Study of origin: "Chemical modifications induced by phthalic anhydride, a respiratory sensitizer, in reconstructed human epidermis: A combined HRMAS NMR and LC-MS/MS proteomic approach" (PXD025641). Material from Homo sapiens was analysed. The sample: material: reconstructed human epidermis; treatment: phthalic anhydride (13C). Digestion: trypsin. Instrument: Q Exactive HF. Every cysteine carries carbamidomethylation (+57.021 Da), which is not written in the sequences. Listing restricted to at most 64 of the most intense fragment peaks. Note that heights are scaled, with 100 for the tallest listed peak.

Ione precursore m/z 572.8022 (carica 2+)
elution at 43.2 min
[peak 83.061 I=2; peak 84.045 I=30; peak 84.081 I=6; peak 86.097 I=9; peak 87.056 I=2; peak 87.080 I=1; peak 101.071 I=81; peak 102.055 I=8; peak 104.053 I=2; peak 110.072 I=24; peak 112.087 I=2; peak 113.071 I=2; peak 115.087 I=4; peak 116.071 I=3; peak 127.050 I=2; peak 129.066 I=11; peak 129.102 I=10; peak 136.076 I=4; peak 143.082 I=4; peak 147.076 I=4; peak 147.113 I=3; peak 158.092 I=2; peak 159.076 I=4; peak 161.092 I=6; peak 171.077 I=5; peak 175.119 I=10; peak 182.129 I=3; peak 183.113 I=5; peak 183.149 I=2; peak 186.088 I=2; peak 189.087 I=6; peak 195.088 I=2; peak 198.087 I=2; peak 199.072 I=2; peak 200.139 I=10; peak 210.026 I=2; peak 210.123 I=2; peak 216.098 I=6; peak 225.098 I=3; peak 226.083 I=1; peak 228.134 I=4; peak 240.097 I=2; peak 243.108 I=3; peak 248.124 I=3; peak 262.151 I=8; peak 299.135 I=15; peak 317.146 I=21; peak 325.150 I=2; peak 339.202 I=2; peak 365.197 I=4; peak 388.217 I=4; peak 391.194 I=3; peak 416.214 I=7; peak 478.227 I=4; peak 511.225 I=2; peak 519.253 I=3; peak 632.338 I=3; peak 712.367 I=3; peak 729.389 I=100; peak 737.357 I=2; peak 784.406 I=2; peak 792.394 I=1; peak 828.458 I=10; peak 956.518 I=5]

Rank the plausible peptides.
TSQVPLQESR
Match probability: 99%

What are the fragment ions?
84.05: E-H2O immonium
86.10: L/I immonium
101.07: Q immonium
102.06: E immonium
112.09: R-NH3 immonium
158.09: y1-NH3
161.09: a2
171.08: b2-H2O
175.12: y1
189.09: b2
198.09: int. SQ-H2O
200.14: int. QV-CO
216.10: int. SQ
228.13: int. QV
262.15: y2
299.14: b3-H2O
317.15: b3
339.20: int. PLQ
365.20: y6++
388.22: a4
391.19: y3
416.21: b4
519.25: y4
632.34: y5
712.37: y6-NH3
729.39: y6
828.46: y7
956.52: y8

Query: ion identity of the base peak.
m/z 729.389 corresponds to y6, i.e. the last 6 residues (PLQESR), charge 1+.

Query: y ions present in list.
y1, y2, y3, y4, y5, y6, y7 and y8.

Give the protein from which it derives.
Filaggrin (FLG, P20930), residues 279 to 288.